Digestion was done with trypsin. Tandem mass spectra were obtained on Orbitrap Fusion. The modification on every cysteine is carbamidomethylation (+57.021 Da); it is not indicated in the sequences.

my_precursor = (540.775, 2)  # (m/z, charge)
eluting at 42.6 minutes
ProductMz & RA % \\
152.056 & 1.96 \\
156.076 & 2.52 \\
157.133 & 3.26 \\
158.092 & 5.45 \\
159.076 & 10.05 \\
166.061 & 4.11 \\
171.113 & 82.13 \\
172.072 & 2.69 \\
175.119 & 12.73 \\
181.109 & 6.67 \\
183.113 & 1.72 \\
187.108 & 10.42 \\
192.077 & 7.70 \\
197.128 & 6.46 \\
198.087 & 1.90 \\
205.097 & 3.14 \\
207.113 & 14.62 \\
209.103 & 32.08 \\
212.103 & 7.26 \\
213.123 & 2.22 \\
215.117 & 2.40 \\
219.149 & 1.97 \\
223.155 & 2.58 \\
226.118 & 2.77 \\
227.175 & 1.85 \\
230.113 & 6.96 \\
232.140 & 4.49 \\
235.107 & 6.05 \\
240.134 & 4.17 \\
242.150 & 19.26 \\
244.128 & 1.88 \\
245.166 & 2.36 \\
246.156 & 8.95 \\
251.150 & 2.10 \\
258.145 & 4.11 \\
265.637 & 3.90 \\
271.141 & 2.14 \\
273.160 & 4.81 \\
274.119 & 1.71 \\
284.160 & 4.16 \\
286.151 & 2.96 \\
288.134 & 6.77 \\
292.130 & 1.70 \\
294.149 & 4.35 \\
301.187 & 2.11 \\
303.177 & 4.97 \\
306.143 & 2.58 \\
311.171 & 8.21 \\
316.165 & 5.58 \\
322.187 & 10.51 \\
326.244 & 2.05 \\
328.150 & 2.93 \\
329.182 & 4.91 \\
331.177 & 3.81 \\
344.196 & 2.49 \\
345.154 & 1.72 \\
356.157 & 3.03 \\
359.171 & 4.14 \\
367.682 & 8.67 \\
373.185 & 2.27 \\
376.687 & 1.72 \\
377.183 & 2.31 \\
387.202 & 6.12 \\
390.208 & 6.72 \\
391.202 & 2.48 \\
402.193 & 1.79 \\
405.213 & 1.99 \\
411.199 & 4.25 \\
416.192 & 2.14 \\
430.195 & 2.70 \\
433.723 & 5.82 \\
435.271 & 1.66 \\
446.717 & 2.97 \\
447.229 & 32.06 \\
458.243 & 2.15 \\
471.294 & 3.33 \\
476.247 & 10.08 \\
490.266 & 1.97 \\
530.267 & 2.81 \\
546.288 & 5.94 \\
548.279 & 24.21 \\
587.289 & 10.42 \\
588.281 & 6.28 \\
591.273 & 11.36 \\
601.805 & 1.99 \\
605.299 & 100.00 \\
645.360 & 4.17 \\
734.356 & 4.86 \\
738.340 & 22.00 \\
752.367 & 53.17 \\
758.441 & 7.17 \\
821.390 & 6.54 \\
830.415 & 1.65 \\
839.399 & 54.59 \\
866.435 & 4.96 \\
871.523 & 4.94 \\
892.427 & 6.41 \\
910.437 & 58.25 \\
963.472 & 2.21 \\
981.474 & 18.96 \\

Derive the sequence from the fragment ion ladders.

With a charge of 2+, the precursor at m/z 540.775 amounts to 1079.535 Da as a neutral molecule.

y series (read from the C-terminus; start 19.018, water plus a proton):
y1 175.119: +156.101 = R
y2 232.140: +57.021 = G
y3 303.177: +71.037 = A
y4 390.208: +87.031 = S
y5 447.229: +57.021 = G
y6 548.279: +101.050 = T
y7 605.299: +57.020 = G
y8 752.367: +147.068 = F
y9 839.399: +87.032 = S
y10 910.437: +71.038 = A
y11 981.474: +71.037 = A
The whole peptide (MH+) lies 99.07 above the last y ion, matching V

Here is the b series, read from the N-terminus and starting from a proton (1.007):
b2 171.113: +170.106 = a gap that fits A + V, or G + L/I (order open)
b3 242.150: +71.037 = A
b4 329.182: +87.032 = S
b5 476.247: +147.065 = F

Calculated mass 1079.536 Da; matched peptide VAASFGTGSAGR.

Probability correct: 99%
Assignments: [(158.092, "y1-NH3"), (159.076, "internal AS"), (171.113, "b2"), (175.119, "y1"), (205.097, "internal FG"), (207.113, "internal SF-CO"), (212.103, "internal AAS-H2O"), (215.117, "y2-NH3"), (230.113, "internal AAS"), (232.140, "y2"), (235.107, "internal SF"), (242.150, "b3"), (265.637, "y6-H2O++"), (274.119, "internal SFG-H2O"), (286.151, "y3-NH3"), (288.134, "internal ASF-H2O"), (292.130, "internal SFG"), (294.149, "y7-H2O++"), (301.187, "a4"), (303.177, "y3"), (306.143, "internal ASF"), (311.171, "b4-H2O"), (329.182, "b4"), (367.682, "y8-H2O++"), (373.185, "y4-NH3"), (376.687, "y8++"), (377.183, "internal AASF"), (390.208, "y4"), (411.199, "y9-H2O++"), (446.717, "y10-H2O++"), (447.229, "y5"), (458.243, "b5-H2O"), (476.247, "b5"), (530.267, "y6-H2O"), (548.279, "y6"), (587.289, "y7-H2O"), (605.299, "y7"), (734.356, "y8-H2O"), (752.367, "y8"), (821.390, "y9-H2O"), (839.399, "y9"), (892.427, "y10-H2O"), (910.437, "y10"), (981.474, "y11")]
Likely co-fragmented peptide: AHIIVVGNEK (2+, m/z 540.31): b2 209.103, b3 322.187, b4 435.271, y5 546.288, y6 645.360, y7 758.441, y8 871.523